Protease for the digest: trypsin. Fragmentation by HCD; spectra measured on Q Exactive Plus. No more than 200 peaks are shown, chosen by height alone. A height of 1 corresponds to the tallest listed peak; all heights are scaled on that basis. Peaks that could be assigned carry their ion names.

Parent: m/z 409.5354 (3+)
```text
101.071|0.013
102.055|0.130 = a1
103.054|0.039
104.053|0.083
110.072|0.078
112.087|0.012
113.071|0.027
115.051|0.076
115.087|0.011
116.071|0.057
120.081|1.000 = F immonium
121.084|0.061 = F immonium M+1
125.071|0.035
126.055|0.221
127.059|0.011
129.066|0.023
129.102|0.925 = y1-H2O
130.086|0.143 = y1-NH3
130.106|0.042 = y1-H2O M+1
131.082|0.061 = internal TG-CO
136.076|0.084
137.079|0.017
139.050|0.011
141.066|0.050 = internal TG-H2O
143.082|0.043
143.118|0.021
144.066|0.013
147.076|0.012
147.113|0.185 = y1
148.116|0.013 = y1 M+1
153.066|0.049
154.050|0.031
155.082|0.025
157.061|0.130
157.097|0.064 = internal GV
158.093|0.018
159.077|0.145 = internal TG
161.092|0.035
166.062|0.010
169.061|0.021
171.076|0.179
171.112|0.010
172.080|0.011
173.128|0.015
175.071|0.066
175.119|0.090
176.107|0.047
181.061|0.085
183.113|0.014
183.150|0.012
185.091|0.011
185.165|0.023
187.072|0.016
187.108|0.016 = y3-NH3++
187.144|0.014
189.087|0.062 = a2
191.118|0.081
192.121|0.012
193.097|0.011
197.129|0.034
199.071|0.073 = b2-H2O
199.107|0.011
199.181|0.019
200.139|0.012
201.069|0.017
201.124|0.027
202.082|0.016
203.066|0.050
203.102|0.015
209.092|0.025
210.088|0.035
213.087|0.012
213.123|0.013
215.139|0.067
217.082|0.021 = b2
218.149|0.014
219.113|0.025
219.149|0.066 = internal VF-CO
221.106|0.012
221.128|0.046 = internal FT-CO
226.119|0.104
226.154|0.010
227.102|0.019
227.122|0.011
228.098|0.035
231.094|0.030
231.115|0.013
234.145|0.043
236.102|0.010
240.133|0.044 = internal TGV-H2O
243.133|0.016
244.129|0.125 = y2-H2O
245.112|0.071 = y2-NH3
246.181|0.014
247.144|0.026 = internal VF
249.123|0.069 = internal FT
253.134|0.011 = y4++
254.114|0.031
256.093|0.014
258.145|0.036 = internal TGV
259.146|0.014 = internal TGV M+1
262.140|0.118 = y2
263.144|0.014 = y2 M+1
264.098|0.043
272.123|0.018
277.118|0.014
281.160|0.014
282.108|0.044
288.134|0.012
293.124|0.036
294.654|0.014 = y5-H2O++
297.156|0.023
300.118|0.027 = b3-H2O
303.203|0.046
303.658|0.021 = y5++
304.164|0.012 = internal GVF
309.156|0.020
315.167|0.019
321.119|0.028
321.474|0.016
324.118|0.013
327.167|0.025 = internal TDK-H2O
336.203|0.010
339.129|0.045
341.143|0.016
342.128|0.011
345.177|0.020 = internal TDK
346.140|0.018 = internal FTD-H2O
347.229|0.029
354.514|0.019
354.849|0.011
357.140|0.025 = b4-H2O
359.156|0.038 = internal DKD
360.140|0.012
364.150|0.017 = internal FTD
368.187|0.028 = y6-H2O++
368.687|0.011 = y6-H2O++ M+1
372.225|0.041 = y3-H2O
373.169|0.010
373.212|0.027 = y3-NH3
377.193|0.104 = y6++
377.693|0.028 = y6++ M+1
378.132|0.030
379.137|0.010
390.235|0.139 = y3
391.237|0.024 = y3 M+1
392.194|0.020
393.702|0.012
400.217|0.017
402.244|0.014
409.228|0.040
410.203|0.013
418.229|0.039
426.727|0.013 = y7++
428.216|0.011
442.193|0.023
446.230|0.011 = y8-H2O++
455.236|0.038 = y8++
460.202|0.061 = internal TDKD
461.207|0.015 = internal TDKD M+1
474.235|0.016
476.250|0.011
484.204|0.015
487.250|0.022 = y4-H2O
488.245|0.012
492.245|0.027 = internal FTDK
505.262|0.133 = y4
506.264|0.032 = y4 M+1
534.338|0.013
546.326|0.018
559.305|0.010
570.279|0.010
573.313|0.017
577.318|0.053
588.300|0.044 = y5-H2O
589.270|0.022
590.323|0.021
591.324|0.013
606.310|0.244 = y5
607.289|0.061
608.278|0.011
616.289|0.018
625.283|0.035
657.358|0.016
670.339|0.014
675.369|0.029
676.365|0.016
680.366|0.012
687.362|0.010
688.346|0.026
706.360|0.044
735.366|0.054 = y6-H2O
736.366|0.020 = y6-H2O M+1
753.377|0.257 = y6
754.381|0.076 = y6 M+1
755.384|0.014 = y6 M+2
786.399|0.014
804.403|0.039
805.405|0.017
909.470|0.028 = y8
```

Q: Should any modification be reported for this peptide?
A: No reportable modification.

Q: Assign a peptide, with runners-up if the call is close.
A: {"ESTGVFTDKDK": "99%"}